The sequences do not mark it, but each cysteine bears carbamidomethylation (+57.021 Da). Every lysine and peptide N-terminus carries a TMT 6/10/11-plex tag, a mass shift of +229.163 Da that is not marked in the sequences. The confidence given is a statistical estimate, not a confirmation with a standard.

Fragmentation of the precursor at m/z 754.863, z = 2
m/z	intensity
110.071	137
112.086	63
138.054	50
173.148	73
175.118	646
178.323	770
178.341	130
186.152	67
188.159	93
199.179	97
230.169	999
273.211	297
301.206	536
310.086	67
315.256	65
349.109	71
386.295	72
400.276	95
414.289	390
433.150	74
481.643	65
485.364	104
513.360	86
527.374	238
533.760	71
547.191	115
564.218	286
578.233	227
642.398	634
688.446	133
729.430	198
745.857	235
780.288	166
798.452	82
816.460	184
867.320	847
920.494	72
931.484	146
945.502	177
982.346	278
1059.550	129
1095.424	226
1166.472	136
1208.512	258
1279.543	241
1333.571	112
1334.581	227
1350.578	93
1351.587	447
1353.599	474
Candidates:
1) ALLDSSENCDR (99%)
Formula: C57[13C]4H102N17[15N]O24S | Monoisotopic mass: 1507.7140 Da | Intensity explained: 62% | Bonds covered: 9 of 10 | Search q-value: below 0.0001 | Observed mass: 1507.711 Da | Order not fixed by the main ion series: C9-D10
Ions assigned: 112.086 -> immonium R-17, 175.118 -> y1, 230.169 -> tag ion, 273.211 -> a1, 301.206 -> b1, 386.295 -> a2, 414.289 -> b2, 433.150 -> y3-17, 527.374 -> b3, 547.191 -> y4-17, 564.218 -> y4, 642.398 -> b4, 729.430 -> b5, 745.857 -> precursor-18^2, 780.288 -> y6, 798.452 -> b6-18, 816.460 -> b6, 867.320 -> y7, 945.502 -> b7, 982.346 -> y8, 1059.550 -> b8, 1095.424 -> y9, 1208.512 -> y10

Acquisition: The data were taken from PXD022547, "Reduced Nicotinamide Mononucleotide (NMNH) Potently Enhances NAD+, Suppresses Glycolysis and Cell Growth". The sample material stems from Homo sapiens. Proteins extracted in 8 M urea, reduced, alkylated, trypsin digested 14 h, TMT sixplex labelled, pooled, desalted, HPLC fractionated; nano-LC-MS/MS on Orbitrap Fusion Lumos in data-dependent acquisition. Conditions of this sample: material: cultured cells. Proteolysis was carried out with trypsin. Mass spectrometer: Orbitrap Fusion Lumos. Fragmentation method: HCD.